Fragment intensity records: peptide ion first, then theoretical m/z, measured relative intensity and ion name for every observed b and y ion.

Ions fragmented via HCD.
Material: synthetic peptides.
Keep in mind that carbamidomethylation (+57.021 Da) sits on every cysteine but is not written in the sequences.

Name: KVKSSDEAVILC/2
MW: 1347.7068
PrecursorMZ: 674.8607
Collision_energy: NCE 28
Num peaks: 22
179.048 100 y(1)
228.171 3 b(2)
292.133 81 y(2)
356.266 3 b(3)
387.703 1 b(7)^2+
405.217 8 y(3)
423.222 10 b(8)^2+
443.298 1 b(4)
472.756 34 b(9)^2+
504.285 1 y(4)
529.298 29 b(10)^2+
530.330 1 b(5)
575.322 1 y(5)
585.840 8 b(11)^2+
645.357 3 b(6)
774.399 4 b(7)
845.436 11 b(8)
944.505 46 b(9)
1057.589 59 b(10)
1121.551 1 y(10)
1170.673 20 b(11)
1220.619 1 y(11)

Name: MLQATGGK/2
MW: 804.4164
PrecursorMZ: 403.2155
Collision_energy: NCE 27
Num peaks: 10
147.113 39 y(1)
245.132 14 b(2)
261.156 43 y(3)
362.203 25 y(4)
373.190 13 b(3)
433.241 47 y(5)
545.275 12 b(5)
561.299 100 y(6)
659.318 26 b(7)
674.383 47 y(7)

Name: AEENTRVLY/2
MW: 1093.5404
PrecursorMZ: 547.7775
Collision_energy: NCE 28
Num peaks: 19
182.081 41 y(1)
201.087 57 b(2)
295.165 17 y(2)
330.130 6 b(3)
351.164 13 b(6)^2+
394.234 1 y(3)
400.698 11 b(7)^2+
444.173 2 b(4)
447.738 1 y(7)^2+
457.241 3 b(8)^2+
512.259 1 y(8)^2+
550.335 9 y(4)
651.382 15 y(5)
701.321 20 b(6)
765.425 41 y(6)
800.390 48 b(7)
894.468 100 y(7)
913.474 41 b(8)
1023.511 5 y(8)

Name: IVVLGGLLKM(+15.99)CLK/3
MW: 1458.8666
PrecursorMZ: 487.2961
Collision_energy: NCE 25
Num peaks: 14
147.113 2 y(1)
213.160 19 b(2)
260.197 1 y(2)
312.228 3 b(3)
461.267 1 y(7)^2+
489.777 1 y(8)^2+
518.288 12 y(9)^2+
567.263 1 y(4)
574.830 20 y(10)^2+
624.364 100 y(11)^2+
673.899 16 y(12)^2+
695.358 2 y(5)
808.442 1 y(6)
1035.569 2 y(9)

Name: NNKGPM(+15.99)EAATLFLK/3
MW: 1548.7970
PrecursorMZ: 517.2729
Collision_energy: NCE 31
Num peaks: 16
147.113 43 y(1)
229.093 10 b(2)
260.197 26 y(2)
394.174 5 b(7)^2+
407.265 22 y(3)
414.210 3 b(4)
520.349 18 y(4)
568.805 14 y(10)^2+
597.315 12 y(11)^2+
621.397 50 y(5)
661.363 37 y(12)^2+
692.434 100 y(6)
718.384 29 y(13)^2+
763.471 40 y(7)
892.514 31 y(8)
1193.623 4 y(11)

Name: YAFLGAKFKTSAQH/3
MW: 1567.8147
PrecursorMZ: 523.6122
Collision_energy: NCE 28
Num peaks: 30
156.077 26 y(1)
235.108 43 b(2)
272.130 1 y(5)^2+
284.135 2 y(2)
336.177 1 y(6)^2+
355.172 2 y(3)
382.176 18 b(3)
409.711 1 y(7)^2+
442.204 3 y(4)
473.759 3 y(8)^2+
495.260 2 b(4)
509.277 4 y(9)^2+
513.792 1 b(9)^2+
537.788 58 y(10)^2+
543.252 8 y(5)
552.282 1 b(5)
564.316 1 b(10)^2+
594.330 41 y(11)^2+
607.832 1 b(11)^2+
623.319 1 b(6)
667.864 100 y(12)^2+
671.347 3 y(6)
703.383 39 y(13)^2+
707.380 1 b(13)^2+
751.414 1 b(7)
818.416 4 y(7)
898.482 1 b(8)
946.510 1 y(8)
1026.577 1 b(9)
1074.569 2 y(10)

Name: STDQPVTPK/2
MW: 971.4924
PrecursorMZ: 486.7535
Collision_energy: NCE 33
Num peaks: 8
147.113 28 y(1)
189.087 40 b(2)
244.166 79 y(2)
304.114 7 b(3)
345.213 39 y(3)
541.334 100 y(5)
669.393 14 y(6)
784.420 52 y(7)

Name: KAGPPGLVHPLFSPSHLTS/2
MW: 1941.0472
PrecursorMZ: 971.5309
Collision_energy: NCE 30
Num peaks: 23
457.241 25 y(4)
508.288 6 b(6)
544.273 5 y(5)
621.372 13 b(7)
641.325 38 y(6)
651.372 6 b(13)^2+
720.440 22 b(8)
728.357 19 y(7)
743.414 9 b(15)^2+
794.928 8 y(15)^2+
811.944 71 b(16)^2+
843.454 30 y(16)^2+
857.499 72 b(9)
868.486 100 b(17)^2+
871.965 28 y(17)^2+
875.426 8 y(8)
907.483 16 y(18)^2+
919.010 48 b(18)^2+
1067.636 12 b(11)
1085.563 47 y(10)
1214.704 22 b(12)
1222.621 13 y(11)
1301.736 17 b(13)

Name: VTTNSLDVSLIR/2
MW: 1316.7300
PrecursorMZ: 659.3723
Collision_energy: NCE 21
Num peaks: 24
175.119 21 y(1)
201.123 55 b(2)
288.203 15 y(2)
302.171 4 b(3)
401.287 15 y(3)
416.214 16 b(4)
488.319 49 y(4)
503.246 20 b(5)
508.790 5 y(9)^2+
559.314 100 y(10)^2+
587.388 24 y(5)
609.838 44 y(11)^2+
616.330 16 b(6)
702.414 78 y(6)
731.357 12 b(7)
815.499 50 y(7)
830.425 11 b(8)
902.531 50 y(8)
917.457 3 b(9)
1016.573 43 y(9)
1030.542 3 b(10)
1117.621 75 y(10)
1143.626 6 b(11)
1218.669 8 y(11)